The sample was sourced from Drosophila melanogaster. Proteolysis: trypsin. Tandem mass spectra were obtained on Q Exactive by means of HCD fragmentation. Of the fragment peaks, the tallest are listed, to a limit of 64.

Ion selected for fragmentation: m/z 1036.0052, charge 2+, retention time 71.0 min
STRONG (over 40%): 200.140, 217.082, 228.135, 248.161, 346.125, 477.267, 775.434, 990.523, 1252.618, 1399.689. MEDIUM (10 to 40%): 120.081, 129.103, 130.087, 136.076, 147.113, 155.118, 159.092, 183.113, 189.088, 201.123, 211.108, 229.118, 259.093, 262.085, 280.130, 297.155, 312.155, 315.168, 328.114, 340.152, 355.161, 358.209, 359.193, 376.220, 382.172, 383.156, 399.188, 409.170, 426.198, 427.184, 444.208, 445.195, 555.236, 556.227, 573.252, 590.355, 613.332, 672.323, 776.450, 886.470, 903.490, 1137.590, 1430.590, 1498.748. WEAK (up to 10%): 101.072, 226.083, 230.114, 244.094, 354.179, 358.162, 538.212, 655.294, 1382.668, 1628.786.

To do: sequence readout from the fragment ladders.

The precursor at m/z 1036.0052 with charge 2+ has a neutral mass of 2069.996 Da.

From the C-terminus, the y series, with water plus one proton (19.018) as its origin:
y1 147.113: +128.095 = K
y2 248.161: +101.048 = T
y3 376.220: +128.059 = Q
y4 477.267: +101.047 = T
y5 590.355: +113.088 = L/I
y7 775.434: +185.079 = a gap that fits A + N, or G + Q (order open)
y8 903.490: +128.056 = Q
y9 990.523: +87.033 = S
y10 1137.590: +147.067 = F
y11 1252.618: +115.028 = D
y12 1399.689: +147.071 = F
y13 1498.748: +99.059 = V
From: last y ion; to: whole peptide (MH+); difference: 572.26 = a gap, left open

For the b series, read from the N-terminus and start from a proton (1.007):
b2 228.135: +227.128 = a gap that fits A + R, or L/I + N, or Q + V (order open)
b3 315.168: +87.033 = S
b4 444.208: +129.040 = E
b5 573.252: +129.044 = E
b6 672.323: +99.071 = V

So far the sequence reads [gap 227.128]SEEVFDFSQ[gap 185.079]LTQTK, with masses in place of the unread parts. I and L are not distinguished.

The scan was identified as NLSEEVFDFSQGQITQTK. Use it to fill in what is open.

Gap 227.128 -> NL (227.127)
Gap 185.079 -> GQ (185.080)
Peptide mass: 2069.991 Da (calculated).

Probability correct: 99%
Fragment matches: 101.072 = immonium Q, 120.081 = immonium F, 129.103 = y1-H2O, 130.087 = y1-NH3, 147.113 = y1, 183.113 = int(LS-H2O), 189.088 = int(SE-CO), 200.140 = a2, 201.123 = int(LS), 211.108 = b2-NH3, 217.082 = int(SE), 228.135 = b2, 229.118 = int(EV), 230.114 = int(TQ), 248.161 = y2, 259.093 = int(EE), 297.155 = b3-H2O, 315.168 = b3, 328.114 = int(SEE-H2O), 340.152 = int(EEV-H2O), 346.125 = int(SEE), 358.162 = int(EEV), 358.209 = y3-H2O, 359.193 = y3-NH3, 376.220 = y3, 426.198 = b4-H2O, 427.184 = b4-NH3, 444.208 = b4, 445.195 = int(SEEV), 477.267 = y4, 555.236 = b5-H2O, 556.227 = b5-NH3, 573.252 = b5, 590.355 = y5, 655.294 = b6-NH3, 672.323 = b6, 775.434 = y7, 886.470 = y8-NH3, 903.490 = y8, 990.523 = y9, 1137.590 = y10, 1252.618 = y11, 1382.668 = y12-NH3, 1399.689 = y12, 1498.748 = y13